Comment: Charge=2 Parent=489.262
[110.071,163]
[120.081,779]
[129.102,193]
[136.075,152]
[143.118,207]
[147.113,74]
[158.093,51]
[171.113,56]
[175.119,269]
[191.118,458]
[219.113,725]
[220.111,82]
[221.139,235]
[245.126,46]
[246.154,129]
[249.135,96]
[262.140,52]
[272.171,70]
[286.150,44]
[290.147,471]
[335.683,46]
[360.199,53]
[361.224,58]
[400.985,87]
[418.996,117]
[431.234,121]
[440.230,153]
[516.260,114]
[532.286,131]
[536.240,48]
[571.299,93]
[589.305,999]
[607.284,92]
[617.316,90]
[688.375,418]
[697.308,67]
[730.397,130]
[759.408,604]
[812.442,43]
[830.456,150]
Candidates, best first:
#1 FAAVGTAGQR (confidence 0.99)
Modified residues: none | Intensity explained: 72% | Cleavages seen: 8 of 9 | Organism: Homo sapiens | Termini: one end was not made by the enzyme
Assignments: 120.08: immonium F | 143.12: AV-CO internal | 158.09: y1-NH3 | 171.11: AV internal | 175.12: y1 | 191.12: a2 | 219.11: b2 | 286.15: y2-NH3 | 290.15: b3 | 335.68: y7-H2O(2+) | 360.20: y3 | 431.23: y4 | 532.29: y5 | 571.30: y6-H2O | 589.31: y6 | 688.38: y7 | 759.41: y8 | 812.44: y9-H2O | 830.46: y9

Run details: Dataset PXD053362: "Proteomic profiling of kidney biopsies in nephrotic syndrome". Organism: Homo sapiens. The sample: material: laser-microdissected kidney biopsy tissue (FFPE); clinical group: idiopathic nephrotic syndrome. Protease: trypsin. Setup: Orbitrap Exploris 480, HCD.